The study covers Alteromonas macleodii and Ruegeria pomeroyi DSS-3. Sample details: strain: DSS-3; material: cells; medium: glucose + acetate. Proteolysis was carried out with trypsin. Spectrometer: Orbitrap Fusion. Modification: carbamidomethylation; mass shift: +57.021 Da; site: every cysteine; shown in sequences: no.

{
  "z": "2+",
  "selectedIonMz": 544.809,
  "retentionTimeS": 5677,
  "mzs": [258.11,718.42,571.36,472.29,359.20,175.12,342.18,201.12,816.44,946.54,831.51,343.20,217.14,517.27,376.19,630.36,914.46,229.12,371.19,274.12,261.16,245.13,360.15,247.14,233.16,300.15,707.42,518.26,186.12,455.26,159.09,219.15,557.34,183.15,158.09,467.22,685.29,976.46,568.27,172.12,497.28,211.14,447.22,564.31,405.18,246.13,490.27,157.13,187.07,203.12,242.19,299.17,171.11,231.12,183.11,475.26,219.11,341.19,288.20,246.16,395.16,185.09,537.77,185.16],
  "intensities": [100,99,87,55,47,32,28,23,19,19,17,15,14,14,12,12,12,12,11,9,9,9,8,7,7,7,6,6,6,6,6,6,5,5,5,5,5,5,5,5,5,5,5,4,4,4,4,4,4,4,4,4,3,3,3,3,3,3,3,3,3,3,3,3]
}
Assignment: AADLFVLPSR [secure, 99%]
Chemical formula: C50H81N13O14
Matched intensity: 75%
Bond coverage: 7 of 9
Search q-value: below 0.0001
Protein: Glycosyl transferase, group 1 family protein (SPO0554, Q5LVZ0)
Position in protein: 304-313
Fragment assignments:
mz,ion
175.12,y(1) +R
359.20,y(3) +PS
472.29,y(4) +L
571.36,y(5) +V
718.42,y(6) +F
831.51,y(7) +L
946.54,y(8) +D
258.11,b(3) +AAD
371.19,b(4) +L
518.26,b(5) +F
158.09,y(1)-NH3
341.19,y(3)-H2O
342.18,y(3)-NH3
455.26,y(4)-NH3
343.20,a(4)
490.27,a(5)
183.15,int. LP-CO
185.09,int. PS
187.07,int. AD
201.12,int. DL-CO
211.14,int. LP
219.15,int. FV-CO
229.12,int. DL
233.16,int. LF-CO
247.14,int. FV
261.16,int. LF
300.15,int. ADL
376.19,int. DLF
447.22,int. ADLF